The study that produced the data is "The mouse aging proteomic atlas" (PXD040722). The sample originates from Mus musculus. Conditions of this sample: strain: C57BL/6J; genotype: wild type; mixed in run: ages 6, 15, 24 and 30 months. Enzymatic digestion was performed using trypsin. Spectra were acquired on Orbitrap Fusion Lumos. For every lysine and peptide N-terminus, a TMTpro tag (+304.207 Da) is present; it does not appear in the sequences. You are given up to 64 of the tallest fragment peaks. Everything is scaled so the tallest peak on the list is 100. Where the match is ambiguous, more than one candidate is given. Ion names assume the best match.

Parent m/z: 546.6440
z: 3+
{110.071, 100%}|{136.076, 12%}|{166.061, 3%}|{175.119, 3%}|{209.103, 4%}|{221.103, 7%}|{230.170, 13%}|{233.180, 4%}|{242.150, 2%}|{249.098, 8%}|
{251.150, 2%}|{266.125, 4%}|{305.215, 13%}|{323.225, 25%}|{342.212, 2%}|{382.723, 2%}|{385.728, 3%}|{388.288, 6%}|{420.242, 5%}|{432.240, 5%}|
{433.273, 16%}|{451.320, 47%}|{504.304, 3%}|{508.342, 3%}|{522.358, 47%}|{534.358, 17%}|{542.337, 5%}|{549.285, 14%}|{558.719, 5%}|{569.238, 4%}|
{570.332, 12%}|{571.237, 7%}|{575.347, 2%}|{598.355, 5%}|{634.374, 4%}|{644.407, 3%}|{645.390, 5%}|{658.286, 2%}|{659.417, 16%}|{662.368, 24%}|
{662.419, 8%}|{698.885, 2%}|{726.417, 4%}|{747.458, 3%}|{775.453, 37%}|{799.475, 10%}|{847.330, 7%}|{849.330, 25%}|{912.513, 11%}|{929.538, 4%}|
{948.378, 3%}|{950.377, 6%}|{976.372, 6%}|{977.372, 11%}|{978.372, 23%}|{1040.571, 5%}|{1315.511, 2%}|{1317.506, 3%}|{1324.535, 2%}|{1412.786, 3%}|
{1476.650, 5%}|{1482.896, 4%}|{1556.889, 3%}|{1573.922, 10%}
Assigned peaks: 451.320 (y1) | 598.355 (y2) | 726.417 (y3) | 432.240 (y4^2+) | 420.242 (b1) | 549.285 (b2) | 662.368 (b3) | 775.453 (b4) | 912.513 (b5) | 1040.571 (b6) | 534.358 (y2-CH4SO) | 662.419 (y3-CH4SO) | 799.475 (y4-CH4SO) | 634.374 (a3) | 747.458 (a4) | 110.071 (immonium H) | 305.215 (intact tag)
Likeliest peptide: DELLHQM(+15.99)K
Conf.: high
Modified residues: oxidation on M7 | Formula: C59[13C]14H122N14[15N]4O21S | Monoisotopic mass: 1636.9104 Da | Explained intensity: 47% | Cleavages seen: 7 of 7 | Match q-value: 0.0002 | Protein match: Bridge-like lipid transfer protein family member 3B (Bltp3b, A2RSJ4) | Residues: 1446-1453 | Species: Mus musculus | Order taken from the database: none